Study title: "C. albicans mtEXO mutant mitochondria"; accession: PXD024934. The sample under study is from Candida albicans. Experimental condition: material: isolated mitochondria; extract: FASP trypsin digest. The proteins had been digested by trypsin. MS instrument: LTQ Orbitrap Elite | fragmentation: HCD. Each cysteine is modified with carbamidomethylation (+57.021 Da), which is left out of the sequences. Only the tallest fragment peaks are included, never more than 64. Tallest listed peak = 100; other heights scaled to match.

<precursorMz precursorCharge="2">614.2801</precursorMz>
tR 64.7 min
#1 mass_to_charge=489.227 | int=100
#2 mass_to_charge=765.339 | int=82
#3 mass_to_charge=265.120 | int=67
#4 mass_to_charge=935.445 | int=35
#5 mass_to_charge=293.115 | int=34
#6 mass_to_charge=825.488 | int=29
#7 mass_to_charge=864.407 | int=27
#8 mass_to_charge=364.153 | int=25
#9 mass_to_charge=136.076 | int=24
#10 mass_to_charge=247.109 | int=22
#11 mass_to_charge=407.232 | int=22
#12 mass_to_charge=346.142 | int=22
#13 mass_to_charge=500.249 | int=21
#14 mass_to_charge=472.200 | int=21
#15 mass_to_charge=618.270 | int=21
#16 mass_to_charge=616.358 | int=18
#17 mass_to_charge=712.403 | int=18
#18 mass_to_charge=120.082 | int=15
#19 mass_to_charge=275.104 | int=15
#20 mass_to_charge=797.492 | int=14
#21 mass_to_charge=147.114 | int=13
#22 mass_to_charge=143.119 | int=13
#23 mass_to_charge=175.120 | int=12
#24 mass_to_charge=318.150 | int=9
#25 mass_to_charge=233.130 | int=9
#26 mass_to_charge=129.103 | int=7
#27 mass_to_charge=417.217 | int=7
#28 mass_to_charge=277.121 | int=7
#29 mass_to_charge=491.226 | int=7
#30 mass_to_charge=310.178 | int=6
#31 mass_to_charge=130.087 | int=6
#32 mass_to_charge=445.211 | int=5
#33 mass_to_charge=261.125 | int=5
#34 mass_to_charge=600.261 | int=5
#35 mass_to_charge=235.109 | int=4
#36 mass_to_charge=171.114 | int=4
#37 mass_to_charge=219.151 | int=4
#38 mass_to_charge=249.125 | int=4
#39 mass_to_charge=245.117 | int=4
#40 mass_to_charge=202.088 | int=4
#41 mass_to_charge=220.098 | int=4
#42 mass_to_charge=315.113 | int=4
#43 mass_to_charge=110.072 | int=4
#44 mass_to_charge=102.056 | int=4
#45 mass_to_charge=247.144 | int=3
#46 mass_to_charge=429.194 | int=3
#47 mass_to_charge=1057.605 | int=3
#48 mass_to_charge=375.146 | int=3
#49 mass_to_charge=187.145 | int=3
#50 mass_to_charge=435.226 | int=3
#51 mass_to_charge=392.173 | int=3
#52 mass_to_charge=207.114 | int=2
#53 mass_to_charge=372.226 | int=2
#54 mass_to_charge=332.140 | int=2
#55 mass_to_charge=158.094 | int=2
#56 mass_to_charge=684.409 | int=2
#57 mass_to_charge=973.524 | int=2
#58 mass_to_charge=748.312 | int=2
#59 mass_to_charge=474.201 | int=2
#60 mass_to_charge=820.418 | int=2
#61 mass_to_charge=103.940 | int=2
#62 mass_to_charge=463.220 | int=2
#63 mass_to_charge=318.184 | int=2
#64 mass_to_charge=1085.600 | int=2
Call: EYAVFEPGCR
Confidence in the match: almost certain
Modifications: only the fixed ones
Calculated mass: 1226.5390 Da
Share of listed intensity explained: 69%
Cleavages seen: 7 of 9
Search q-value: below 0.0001
Order taken from the database: E1-Y2, G8-C9
Peak labels: 102.056 a1; 120.082 imm. F; 136.076 imm. Y; 143.119 int(AV-CO); 158.094 y1-NH3; 171.114 int(AV); 175.120 y1; 207.114 int(YA-CO); 219.151 int(VF-CO); 235.109 int(YA); 247.144 int(VF); 249.125 int(FE-CO); 265.120 a2; 275.104 b2-H2O; 277.121 int(FE); 293.115 b2; 315.113 int(PGC); 318.184 int(AVF); 346.142 b3-H2O; 364.153 b3; 375.146 y3-NH3; 392.173 y3; 435.226 a4; 445.211 b4-H2O; 463.220 b4; 472.200 y4-NH3; 489.227 y4; 600.261 y5-H2O; 618.270 y5; 748.312 y6-NH3; 765.339 y6; 864.407 y7; 935.445 y8